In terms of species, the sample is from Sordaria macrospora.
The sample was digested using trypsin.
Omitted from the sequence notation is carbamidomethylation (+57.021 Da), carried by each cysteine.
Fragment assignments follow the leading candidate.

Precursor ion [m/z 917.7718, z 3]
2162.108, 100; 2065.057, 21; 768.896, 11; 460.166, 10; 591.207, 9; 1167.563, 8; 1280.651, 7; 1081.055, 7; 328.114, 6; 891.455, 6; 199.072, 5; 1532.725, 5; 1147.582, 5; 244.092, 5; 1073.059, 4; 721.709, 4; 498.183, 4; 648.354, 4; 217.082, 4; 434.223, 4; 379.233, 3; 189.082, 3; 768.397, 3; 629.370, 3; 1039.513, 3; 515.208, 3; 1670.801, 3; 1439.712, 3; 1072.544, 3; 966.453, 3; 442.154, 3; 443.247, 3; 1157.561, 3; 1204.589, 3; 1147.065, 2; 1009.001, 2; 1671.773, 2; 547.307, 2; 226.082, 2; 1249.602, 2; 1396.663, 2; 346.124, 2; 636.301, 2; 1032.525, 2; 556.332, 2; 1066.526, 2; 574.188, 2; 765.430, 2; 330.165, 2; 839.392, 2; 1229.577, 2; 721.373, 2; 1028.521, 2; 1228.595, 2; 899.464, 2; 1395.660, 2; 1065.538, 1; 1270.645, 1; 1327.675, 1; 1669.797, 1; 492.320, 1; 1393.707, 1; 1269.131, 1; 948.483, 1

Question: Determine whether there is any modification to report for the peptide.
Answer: None.

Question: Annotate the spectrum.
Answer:
434.223: y4
547.307: y5 +L
648.354: y6 +T
891.455: y8 +GW
1532.725: y13
1669.797: y14 +H
948.483: y16++ +LL
1032.525: y18++ +PA
1081.055: y19++ +P
217.082: b2 +DT
346.124: b3 +E
460.166: b4 +N
591.207: b5 +M
330.165: y3-NH3
1072.544: y19-NH3++
199.072: b2-H2O
328.114: b3-H2O
442.154: b4-H2O
1229.577: b22-H2O++
379.233: internal PPAL
492.320: internal PPALL
1670.801: y14 isotope

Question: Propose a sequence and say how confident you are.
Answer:
#1 DTENMPPALLHHFDEIGWTLSAEK: 99%

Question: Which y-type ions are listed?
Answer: y4, y5, y6, y8, y13, y14, y16, y18 and y19.

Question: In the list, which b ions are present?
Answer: b2, b3, b4 and b5.